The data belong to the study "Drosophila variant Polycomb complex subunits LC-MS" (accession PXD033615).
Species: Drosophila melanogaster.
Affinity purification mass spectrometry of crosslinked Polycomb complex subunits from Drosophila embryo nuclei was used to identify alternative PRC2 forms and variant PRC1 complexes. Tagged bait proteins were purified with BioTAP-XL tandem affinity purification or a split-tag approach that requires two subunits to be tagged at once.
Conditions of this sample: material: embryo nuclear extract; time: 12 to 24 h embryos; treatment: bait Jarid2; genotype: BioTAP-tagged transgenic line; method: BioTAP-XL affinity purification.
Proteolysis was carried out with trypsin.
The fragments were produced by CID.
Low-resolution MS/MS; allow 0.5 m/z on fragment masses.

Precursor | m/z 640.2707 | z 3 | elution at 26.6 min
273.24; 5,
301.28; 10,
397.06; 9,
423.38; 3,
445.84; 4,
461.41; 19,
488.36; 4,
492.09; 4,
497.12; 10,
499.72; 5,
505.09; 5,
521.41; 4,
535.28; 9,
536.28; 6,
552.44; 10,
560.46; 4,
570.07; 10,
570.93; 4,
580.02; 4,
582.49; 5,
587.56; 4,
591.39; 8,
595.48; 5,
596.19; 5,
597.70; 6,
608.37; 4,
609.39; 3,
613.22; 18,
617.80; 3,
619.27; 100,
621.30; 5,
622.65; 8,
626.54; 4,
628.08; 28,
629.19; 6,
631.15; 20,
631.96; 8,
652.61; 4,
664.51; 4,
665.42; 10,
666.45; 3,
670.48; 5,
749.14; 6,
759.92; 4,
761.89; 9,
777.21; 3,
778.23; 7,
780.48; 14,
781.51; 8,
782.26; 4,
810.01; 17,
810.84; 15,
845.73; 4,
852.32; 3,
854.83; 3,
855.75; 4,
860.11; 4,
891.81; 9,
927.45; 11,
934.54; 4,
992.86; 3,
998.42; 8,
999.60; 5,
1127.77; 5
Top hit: HYPHEQEAM[+15.9949]DLEM[+15.9949]EK (secure)
Mods: oxidation on M9 and oxidation on M13
Error: +1.5 ppm
Share of listed intensity explained: 35%
Taxon: Drosophila melanogaster
Observed mass: 1917.790 Da
Stretches of unproven order: P3-H4, M13-K15
Explained peaks: b(10)^2 at 628.08; b(7)^2 at 461.41; y(13)^2 at 810.01; y(6) at 780.48; y(7) at 927.45; b(8)^2 at 497.12; y(5) at 665.42; b(2) at 301.28; y(4) at 552.44; y(14)^2 at 891.81; b(4) at 535.28; b(6)^2 at 397.06; y(6)+i at 781.51; y(8) at 998.42; y(8)+i at 999.60; a(2) at 273.24; b(5) at 664.51; y(5)+i at 666.45; y(3) at 423.38